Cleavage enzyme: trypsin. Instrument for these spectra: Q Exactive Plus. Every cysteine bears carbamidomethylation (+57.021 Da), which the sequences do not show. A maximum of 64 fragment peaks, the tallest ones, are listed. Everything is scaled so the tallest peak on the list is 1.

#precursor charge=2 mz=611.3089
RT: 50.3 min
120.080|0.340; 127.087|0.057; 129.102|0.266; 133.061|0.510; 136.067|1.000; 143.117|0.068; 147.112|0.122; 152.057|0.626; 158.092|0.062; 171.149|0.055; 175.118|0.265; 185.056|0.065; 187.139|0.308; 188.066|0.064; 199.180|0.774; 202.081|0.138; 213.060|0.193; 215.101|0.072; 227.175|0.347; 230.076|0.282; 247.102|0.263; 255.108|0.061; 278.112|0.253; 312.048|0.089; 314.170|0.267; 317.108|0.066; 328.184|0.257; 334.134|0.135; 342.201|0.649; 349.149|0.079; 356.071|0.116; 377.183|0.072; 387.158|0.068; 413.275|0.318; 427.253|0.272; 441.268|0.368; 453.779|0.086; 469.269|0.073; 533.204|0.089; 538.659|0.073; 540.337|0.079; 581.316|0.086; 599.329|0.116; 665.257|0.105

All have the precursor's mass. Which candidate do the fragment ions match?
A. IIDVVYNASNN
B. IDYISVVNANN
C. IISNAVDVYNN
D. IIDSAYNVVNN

IIDVVYNASNN, labeled A. Number of matched b and y ions: 7 for A, 2 for B, 3 for C and 4 for D.

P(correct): 99%
Ion assignments: y1 +N 133.061, y2 +N 247.102, y3 +S 334.134, b2 +II 227.175, b3 +D 342.201, b4 +V 441.268, b5 +V 540.337, y2-NH3 230.076, y3-NH3 317.108, y4-H2O 387.158, a2 199.180, a4 413.275, internal-DVV 314.170, internal-IDV 328.184, internal-YNA 349.149, internal-VYN 377.183, internal-IDVV 427.253